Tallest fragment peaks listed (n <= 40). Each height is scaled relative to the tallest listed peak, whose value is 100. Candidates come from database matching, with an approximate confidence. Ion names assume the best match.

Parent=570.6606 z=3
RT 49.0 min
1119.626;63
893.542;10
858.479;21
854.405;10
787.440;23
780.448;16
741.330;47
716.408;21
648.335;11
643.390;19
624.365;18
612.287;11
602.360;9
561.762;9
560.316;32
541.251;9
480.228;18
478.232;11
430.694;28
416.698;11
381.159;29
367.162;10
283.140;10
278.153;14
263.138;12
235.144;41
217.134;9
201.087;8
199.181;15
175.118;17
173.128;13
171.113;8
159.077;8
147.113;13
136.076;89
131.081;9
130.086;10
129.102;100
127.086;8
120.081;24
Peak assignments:
643.390 y5
780.448 y6 +H
1119.626 y9 +PEL
560.316 y9++
624.365 y10++ +K
263.138 b2 +VY
235.144 a2
136.076 Imm-Y
Peptide call: VYSIKPELHQNLRL (fairly high)
PTMs: none; Chemical formula: C78H128N22O21; Monoisotopic mass: 1708.9624 Da; Explained intensity: 34%; Backbone bonds with an ion: 5 of 13; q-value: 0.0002; Taxon: Dreissena polymorpha; Residues the ladder does not order: V1-Y2, S3-I4, P6-L8, Q10-L14
Probable co-eluting peptide: HQGFAAELAANADRLK/3 at m/z 571.30, with y1 147.113, b5 541.251, y5 602.360, b6 612.287, y6 716.408, b7 741.330, y7 787.440, y8 858.479

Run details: Organism(s): Dreissena polymorpha. Digestion: trypsin. Mass spectrometer: Q Exactive.